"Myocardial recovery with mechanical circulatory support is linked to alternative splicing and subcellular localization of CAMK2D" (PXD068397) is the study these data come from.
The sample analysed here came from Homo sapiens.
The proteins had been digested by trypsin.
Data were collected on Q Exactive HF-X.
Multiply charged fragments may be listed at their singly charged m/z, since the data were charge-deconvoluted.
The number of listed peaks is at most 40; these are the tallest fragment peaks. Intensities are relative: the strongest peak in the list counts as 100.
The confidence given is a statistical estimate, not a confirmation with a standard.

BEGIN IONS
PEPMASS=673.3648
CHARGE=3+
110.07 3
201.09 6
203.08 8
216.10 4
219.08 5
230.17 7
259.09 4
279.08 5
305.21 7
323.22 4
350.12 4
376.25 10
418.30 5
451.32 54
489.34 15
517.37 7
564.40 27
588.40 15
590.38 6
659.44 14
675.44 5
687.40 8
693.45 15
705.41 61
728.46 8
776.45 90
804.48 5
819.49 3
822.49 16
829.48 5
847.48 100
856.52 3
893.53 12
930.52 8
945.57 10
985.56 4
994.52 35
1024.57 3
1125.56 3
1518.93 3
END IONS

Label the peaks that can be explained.
y1 (451.32), y2 (564.40), y3 (693.45), y4 (822.49), y5 (893.53), y6 (1024.57), b1 (376.25), b2 (489.34), b3 (590.38), b4 (705.41), b5 (776.45), b6 (847.48), b7 (994.52), b8 (1125.56), y3-18 (675.44), y4-18 (804.48), b4-18 (687.40), b6-18 (829.48), b7-64 (930.52), a6 (819.49), int. AE (201.09), int. MA (203.08), int. AM[Oxidation] (219.08), int. EE (259.09), int. M[Oxidation]M (279.08), int. AM[Oxidation]M (350.12), intact tag (305.21)

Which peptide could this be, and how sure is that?
1. [TMTpro]-AITDAAM[Oxidation]MAEELK[TMTpro]	99%

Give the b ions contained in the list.
b1, b2, b3, b4, b5, b6, b7 and b8.

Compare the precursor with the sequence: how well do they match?
Using the theoretical m/z of 673.3646, one obtains an error of +0.2 ppm.

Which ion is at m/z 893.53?
m/z 893.53: y5, the last 5 residues (AEELK), charge 1+.

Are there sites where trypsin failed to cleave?
No, none.